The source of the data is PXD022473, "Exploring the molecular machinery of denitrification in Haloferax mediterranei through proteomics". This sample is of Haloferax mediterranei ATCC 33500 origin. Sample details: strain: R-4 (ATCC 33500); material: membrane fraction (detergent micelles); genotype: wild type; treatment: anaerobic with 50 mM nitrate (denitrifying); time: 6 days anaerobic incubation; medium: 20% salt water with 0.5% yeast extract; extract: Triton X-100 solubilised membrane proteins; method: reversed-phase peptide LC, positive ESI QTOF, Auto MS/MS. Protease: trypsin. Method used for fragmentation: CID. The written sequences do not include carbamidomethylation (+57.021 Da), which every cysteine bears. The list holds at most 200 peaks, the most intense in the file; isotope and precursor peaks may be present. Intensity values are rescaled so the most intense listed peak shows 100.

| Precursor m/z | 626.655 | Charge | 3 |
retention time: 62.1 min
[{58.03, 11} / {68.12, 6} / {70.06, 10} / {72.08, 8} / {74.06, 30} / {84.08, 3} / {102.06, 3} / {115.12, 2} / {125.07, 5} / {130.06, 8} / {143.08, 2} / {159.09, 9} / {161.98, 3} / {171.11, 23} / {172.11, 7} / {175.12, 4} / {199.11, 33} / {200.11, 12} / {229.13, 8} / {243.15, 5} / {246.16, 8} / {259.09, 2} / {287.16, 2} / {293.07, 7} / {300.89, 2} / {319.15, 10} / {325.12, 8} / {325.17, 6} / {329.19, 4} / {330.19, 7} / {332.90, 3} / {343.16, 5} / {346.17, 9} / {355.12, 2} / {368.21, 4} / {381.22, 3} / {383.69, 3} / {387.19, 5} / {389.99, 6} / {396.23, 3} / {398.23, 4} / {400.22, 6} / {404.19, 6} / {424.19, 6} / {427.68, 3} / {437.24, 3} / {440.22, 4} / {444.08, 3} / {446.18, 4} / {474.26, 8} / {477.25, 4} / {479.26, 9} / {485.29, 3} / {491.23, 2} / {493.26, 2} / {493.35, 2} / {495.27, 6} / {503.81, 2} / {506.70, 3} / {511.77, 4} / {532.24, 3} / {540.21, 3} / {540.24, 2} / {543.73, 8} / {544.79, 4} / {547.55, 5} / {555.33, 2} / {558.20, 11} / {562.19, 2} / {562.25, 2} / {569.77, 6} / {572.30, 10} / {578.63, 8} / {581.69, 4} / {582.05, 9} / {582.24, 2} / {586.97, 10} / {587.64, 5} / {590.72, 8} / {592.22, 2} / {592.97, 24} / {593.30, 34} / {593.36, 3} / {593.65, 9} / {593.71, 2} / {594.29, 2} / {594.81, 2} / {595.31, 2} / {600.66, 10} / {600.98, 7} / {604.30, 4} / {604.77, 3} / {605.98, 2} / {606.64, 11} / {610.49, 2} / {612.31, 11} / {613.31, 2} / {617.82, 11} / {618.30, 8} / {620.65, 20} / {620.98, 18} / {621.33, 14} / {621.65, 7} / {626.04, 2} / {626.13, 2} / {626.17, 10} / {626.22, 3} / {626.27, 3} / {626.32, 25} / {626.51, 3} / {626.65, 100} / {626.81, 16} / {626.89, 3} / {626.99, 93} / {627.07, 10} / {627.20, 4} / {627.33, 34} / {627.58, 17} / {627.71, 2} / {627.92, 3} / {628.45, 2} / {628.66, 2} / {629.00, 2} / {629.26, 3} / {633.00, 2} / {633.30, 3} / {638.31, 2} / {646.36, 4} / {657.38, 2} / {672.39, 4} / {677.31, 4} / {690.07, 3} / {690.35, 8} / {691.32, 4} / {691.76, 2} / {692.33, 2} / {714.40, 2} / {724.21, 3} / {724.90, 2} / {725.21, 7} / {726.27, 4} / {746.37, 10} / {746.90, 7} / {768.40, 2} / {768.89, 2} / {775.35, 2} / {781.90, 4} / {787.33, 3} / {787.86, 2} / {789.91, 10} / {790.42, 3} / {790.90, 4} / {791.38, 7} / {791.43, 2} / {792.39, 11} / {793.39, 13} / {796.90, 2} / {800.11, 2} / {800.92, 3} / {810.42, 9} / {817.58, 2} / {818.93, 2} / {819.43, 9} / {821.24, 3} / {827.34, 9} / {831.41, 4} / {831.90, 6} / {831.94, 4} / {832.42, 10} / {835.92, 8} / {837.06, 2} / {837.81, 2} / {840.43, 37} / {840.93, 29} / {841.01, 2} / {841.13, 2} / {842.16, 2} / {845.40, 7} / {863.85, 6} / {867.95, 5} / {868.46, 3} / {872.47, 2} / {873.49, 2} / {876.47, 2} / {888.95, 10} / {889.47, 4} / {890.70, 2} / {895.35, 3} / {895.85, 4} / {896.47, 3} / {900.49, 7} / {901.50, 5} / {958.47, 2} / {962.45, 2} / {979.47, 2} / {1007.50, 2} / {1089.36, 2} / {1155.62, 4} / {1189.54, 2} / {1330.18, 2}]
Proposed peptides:
  TPTSIRPFWTSEEK(+43.01)R (85%)
Chemical formula: C83H128N24O26
Cleavages seen: 9 of 14
Interpreted peaks: imm P 70.06; a1 74.06; imm E 102.06; imm W 159.09; a2 171.11; a2 M+1 172.11; y1 175.12; b2 199.11; b2 M+1 200.11; y3-H2O²⁺ 229.13; y2-NH3 329.19; y5²⁺ 346.17; b7-H2O²⁺ 368.21; b4 387.19; y14³⁺ 592.97; y14³⁺ M+1 593.30; y4 604.30; parent-H2O³⁺ 620.65; parent-H2O³⁺ M+1 620.98; parent³⁺ 626.65; parent³⁺ M+1 626.99; parent³⁺ M+2 627.33; y6-NH3 775.35; y12²⁺ 789.91; y6 792.39; y13-H2O²⁺ 831.41; y13-NH3²⁺ 831.90; y13²⁺ 840.43; y13²⁺ M+1 840.93; y14²⁺ 888.95; b8 900.49; b8 M+1 901.50